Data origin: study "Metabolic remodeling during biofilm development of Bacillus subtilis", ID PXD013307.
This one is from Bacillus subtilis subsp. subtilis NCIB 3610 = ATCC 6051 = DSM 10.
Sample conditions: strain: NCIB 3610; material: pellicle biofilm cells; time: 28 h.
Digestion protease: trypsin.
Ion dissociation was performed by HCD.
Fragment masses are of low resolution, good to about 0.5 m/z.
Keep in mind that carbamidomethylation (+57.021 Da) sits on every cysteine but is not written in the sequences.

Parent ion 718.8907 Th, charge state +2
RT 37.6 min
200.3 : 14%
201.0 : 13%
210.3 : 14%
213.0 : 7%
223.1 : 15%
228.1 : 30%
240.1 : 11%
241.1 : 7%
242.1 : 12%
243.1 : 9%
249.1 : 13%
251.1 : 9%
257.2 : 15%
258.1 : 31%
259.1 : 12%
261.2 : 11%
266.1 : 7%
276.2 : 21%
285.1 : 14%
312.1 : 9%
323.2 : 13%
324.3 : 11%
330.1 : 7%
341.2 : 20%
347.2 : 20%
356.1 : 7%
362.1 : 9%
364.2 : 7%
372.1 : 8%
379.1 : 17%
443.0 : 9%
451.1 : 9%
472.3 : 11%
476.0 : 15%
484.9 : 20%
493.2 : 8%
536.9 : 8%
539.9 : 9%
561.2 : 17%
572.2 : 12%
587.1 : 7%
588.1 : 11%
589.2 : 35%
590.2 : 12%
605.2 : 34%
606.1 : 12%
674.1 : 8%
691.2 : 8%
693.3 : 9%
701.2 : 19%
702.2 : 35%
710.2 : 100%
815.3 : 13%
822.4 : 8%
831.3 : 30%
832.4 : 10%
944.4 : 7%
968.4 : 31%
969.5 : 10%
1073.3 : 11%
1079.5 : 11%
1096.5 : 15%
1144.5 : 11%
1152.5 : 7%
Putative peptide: QVLQHIIEEAEK 0.99
PTMs: none | Calculated mass: 1435.7671 Da | Cleavages seen: 7 of 11 | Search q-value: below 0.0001 | From protein: Uncharacterized N-acetyltransferase YsnE (ysnE, P94562) | Residues: 90-101 | Precursor neutral mass: 1435.767 Da
Peak annotations: b2 228.1; y2-18 258.1; y2 276.2; b3-18 323.2; y3-17 330.1; b3 341.2; y3 347.2; b4-18 451.1; y8(2+) 484.9; y5-18 587.1; b5-17 589.2; b5-17 13C 590.2; y5 605.2; b6-18 or y6-17 701.2; p-18(2+) 710.2; y7 831.3; b8-17 944.4; y8 968.4; y8 13C 969.5; y9-17 1079.5; y9 1096.5; b10-17 1144.5